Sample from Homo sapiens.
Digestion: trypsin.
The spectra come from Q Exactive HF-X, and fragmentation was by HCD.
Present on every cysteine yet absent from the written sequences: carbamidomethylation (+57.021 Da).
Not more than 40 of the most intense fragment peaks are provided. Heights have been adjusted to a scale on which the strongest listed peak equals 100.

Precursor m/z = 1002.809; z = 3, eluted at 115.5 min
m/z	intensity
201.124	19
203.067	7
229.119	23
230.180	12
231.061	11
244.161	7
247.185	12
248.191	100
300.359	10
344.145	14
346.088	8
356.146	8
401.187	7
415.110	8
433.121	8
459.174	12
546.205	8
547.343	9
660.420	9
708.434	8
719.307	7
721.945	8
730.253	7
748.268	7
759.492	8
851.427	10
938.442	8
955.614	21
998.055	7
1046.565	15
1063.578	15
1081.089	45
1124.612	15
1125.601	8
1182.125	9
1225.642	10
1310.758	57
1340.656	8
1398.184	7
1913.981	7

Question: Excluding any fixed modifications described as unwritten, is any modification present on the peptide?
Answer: Yes, it carries phosphorylation on S9, a SILAC label on K14 and a SILAC label on K26.

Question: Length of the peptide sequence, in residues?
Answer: 26 residues long.

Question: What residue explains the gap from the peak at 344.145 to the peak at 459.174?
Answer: The two peaks differ by 115.029; this matches aspartate (D), residue mass 115.027.

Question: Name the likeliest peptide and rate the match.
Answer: LDDDSDSPS[+79.9663]FFEEK[+4.0251]PEEPVVLALDPK[+4.0251]
Chance of being right: 95%
Close rivals: none found

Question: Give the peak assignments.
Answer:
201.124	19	a2
203.067	7	int(DS)
229.119	23	b2
230.180	12	y2-H2O
231.061	11	int(DD)
244.161	7	unassigned
247.185	12	unassigned
248.191	100	y2
300.359	10	unassigned
344.145	14	b3
346.088	8	int(DDD)
356.146	8	int(PEE)
401.187	7	unassigned
415.110	8	unassigned
433.121	8	int(DDDS)
459.174	12	b4
546.205	8	b5
547.343	9	y5
660.420	9	y6
708.434	8	unassigned
719.307	7	unassigned
721.945	8	y13^2+
730.253	7	b7-H2O
748.268	7	b7
759.492	8	y7
851.427	10	unassigned
938.442	8	unassigned
955.614	21	y9
998.055	7	y17^2+
1046.565	15	unassigned
1063.578	15	unassigned
1081.089	45	y19-H3PO4^2+
1124.612	15	y20-H3PO4^2+
1125.601	8	unassigned
1182.125	9	y21-H3PO4^2+
1225.642	10	y22-H3PO4^2+
1310.758	57	y12
1340.656	8	y24-H3PO4^2+
1398.184	7	y25-H3PO4^2+
1913.981	7	unassigned

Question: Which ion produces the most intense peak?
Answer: Ion: y2. m/z: 248.191. Corresponds to the last 2 residues (PK), charge 1+.

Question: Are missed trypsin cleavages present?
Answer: No, none.

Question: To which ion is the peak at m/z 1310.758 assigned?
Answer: m/z 1310.758 is y12: the last 12 residues (PEEPVVLALDPK), charge 1+.